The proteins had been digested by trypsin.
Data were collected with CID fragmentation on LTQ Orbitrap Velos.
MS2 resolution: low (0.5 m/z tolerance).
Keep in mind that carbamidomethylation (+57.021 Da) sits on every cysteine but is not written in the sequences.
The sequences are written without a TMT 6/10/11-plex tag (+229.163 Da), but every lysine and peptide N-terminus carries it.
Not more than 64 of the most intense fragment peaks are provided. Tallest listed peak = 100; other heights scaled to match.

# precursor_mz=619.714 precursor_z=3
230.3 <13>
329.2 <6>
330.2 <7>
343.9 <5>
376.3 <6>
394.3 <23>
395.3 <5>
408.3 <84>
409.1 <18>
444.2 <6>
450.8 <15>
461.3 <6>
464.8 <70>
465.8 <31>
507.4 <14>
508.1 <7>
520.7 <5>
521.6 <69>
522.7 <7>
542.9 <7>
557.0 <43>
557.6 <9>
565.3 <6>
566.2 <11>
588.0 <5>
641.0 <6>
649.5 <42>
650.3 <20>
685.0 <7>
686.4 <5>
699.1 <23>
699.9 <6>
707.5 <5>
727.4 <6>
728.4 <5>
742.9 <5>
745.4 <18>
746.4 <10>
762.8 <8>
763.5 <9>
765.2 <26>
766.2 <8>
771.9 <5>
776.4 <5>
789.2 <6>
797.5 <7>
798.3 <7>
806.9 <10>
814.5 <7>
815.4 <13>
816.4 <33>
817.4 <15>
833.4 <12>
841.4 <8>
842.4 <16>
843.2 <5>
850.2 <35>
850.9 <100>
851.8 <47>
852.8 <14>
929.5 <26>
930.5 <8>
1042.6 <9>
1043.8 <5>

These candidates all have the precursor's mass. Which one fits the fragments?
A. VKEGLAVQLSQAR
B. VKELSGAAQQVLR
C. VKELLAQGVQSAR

The peptide is VKELLAQGVQSAR (C).

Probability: 0.99
Fragment ions:
329.2  b1
343.9  b2^2
408.3  b3^2
444.2  y4-NH3
461.3  y4
464.8  b4^2
521.6  b5^2 or y10^2
557.0  b6^2
649.5  b8^2
686.4  b2
699.1  b9^2
745.4  y7
746.4  y7 isotope
762.8  b10^2
765.2  y12^2
806.9  b11^2
815.4  b3
816.4  y8
817.4  y8 isotope
842.4  b12^2
929.5  y9
930.5  y9 isotope
1042.6  y10
1043.8  y10 isotope